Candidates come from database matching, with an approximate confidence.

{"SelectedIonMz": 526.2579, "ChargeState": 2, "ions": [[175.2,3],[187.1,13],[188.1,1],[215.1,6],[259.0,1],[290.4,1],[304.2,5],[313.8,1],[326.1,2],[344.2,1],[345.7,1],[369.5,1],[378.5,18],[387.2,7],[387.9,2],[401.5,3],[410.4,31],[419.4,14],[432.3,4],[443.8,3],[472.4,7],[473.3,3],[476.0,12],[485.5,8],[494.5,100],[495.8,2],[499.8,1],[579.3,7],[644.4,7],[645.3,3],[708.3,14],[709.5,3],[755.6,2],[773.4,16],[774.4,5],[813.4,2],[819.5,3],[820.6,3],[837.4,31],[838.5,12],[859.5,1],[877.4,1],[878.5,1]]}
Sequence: TLEEM(ox)KER
Confidence: very strong, 99%
PTMs: oxidation on M5
Monoisotopic mass: 1050.5016 Da
Precursor mass error: -0.3 ppm
From protein: Putative TrmH family tRNA/rRNA methyltransferase YacO (yacO, Q06753)
Position in protein: 162-169
Residues whose order the peaks leave open: none
Matched peaks: {"y6-H2O++": 410.4, "y6": 837.4, "y6++": 419.4, "y5": 708.3, "a2": 187.1, "y7++": 476.0, "y6 isotope": 838.5, "y4": 579.3, "b2": 215.1, "y2": 304.2, "y3": 432.3, "y5 isotope": 709.5, "y6-H2O": 819.5, "y1": 175.2, "b7": 877.4}

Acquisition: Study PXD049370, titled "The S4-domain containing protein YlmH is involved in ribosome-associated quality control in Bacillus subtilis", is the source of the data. In terms of species, the sample is from Bacillus subtilis subsp. subtilis str. 168. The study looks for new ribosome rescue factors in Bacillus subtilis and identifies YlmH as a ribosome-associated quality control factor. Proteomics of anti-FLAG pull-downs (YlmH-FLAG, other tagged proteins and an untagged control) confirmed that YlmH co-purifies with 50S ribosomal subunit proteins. Digest: trypsin. The instrument in this experiment was Q Exactive Plus. Fragment m/z values are accurate only to about 0.5.